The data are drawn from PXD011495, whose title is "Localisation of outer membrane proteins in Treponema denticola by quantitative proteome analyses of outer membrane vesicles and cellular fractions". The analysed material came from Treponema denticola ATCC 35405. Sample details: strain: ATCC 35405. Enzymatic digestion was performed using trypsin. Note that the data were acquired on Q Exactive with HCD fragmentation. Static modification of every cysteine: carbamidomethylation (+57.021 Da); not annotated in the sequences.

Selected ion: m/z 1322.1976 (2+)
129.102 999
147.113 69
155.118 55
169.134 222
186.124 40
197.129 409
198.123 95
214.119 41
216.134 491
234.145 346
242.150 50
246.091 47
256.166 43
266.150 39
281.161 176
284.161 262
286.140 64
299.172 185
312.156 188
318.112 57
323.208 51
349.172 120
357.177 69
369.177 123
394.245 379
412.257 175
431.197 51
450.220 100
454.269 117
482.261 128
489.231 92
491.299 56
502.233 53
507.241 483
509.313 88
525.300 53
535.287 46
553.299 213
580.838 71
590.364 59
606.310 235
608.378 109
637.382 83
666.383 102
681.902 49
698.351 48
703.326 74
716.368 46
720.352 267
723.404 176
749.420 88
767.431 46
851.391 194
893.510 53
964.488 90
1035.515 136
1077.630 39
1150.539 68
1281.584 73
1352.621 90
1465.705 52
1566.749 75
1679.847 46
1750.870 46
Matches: {"(+26.02)-LGSKPVDGLALTLAMDALMNVGTDSK": "90%"}
Modifications: an acetaldehyde adduct on the N-terminus
Calculated monoisotopic mass: 2642.3659 Da
Share of listed intensity explained: 85%
Backbone bonds with an ion: 22 of 25
Protein match: Major outer sheath protein (TDE_0405, F7IWF6)
Precursor neutral mass: 2642.381 Da
What each peak is: y1-18 at 129.102, y1 at 147.113, a2 at 169.134, NV-28 internal at 186.124, b2 at 197.129, NV internal at 214.119, y2-18 at 216.134, y2 at 234.145, GLA internal at 242.150, MN internal at 246.091, a3 at 256.166, b3-18 at 266.150, b3 at 284.161, DGL internal at 286.140, PVD internal at 312.156, AMD internal at 318.112, y3 at 349.172, DGLA internal at 357.177, PVDG internal at 369.177, b4-18 at 394.245, b4 at 412.257, LAMD internal at 431.197, y4 at 450.220, PVDGL internal at 482.261, y5-18 at 489.231, b5-18 at 491.299, y5 at 507.241, b5 at 509.313, PVDGLA internal at 553.299, b6-18 at 590.364, y6 at 606.310, b6 at 608.378, b13-18^2+ at 637.382, b14^2+ at 681.902, y7-17 at 703.326, y7 at 720.352, b7 at 723.404, y8 at 851.391, b9 at 893.510, y10 at 1035.515, b11 at 1077.630, y11 at 1150.539, y12 at 1281.584, y13 at 1352.621, y14 at 1465.705, y15 at 1566.749, y16 at 1679.847, y17 at 1750.870